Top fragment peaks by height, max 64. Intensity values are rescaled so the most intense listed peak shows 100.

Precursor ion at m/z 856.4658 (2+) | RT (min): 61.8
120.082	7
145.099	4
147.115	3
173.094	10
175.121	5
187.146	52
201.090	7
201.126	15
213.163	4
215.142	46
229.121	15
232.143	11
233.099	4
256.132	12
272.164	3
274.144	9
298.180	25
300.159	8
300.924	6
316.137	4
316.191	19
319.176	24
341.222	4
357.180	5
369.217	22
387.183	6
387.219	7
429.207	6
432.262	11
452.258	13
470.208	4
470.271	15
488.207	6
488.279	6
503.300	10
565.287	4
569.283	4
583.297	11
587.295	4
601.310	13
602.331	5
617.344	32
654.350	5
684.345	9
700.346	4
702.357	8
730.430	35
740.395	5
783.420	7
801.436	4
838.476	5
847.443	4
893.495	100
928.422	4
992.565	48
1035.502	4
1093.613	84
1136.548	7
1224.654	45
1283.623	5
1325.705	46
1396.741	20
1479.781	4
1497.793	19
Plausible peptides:
* TLTATMTVYLNALSGR (confidence 0.99)
Mods: none
Share of listed intensity explained: 80%
Observed mass: 1710.917 Da
Order not shown by the fragments: T1-L2
What each peak is:
int(TA-CO)	145.099
int(TA)	173.094
y1+	175.121
a2+	187.146
int(TV)	201.126
b2+	215.142
y2+	232.143
int(TM)	233.099
int(TAT-H2O)	256.132
int(ALS)	272.164
int(TAT)	274.144
b3-H2O+	298.180
b3+	316.191
y3+	319.176
b4-H2O+	369.217
y4+	432.262
b5-H2O+	470.271
b5+	488.279
y5+	503.300
b6-H2O+	601.310
y6+	617.344
y12-H2O++	654.350
b7-H2O+	702.357
y7+	730.430
y14-H2O++	740.395
y8+	893.495
y9+	992.565
y10+	1093.613
y11+	1224.654
y12+	1325.705
y13+	1396.741
y14-H2O+	1479.781
y14+	1497.793

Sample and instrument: Digestion: trypsin. Fragmentation by HCD; spectra measured on Q Exactive HF-X.